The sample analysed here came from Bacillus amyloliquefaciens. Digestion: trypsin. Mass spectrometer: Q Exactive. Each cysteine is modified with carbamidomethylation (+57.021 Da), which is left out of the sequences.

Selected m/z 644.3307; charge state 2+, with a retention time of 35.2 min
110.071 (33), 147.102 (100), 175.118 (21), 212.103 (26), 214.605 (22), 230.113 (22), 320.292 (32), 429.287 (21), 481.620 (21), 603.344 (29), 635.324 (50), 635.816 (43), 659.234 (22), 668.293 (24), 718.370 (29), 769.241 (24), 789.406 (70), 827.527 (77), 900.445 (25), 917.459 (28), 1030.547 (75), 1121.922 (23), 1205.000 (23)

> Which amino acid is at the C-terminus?
It is arginine (R).

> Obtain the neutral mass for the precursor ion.
It is 1286.647 Da, since (m/z − 1.00728) × 2 gives that value.

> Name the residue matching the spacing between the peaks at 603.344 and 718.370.
The match is aspartate (D): gap 115.026, residue mass 115.027.

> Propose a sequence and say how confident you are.
1) QELQADEVTVR [99%]

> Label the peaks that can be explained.
175.118 (y1) | 230.113 (a2) | 603.344 (y5) | 635.324 (parent-18(2+)) | 635.816 (parent-17(2+)) | 718.370 (y6) | 789.406 (y7) | 900.445 (y8-17) | 917.459 (y8) | 1030.547 (y9)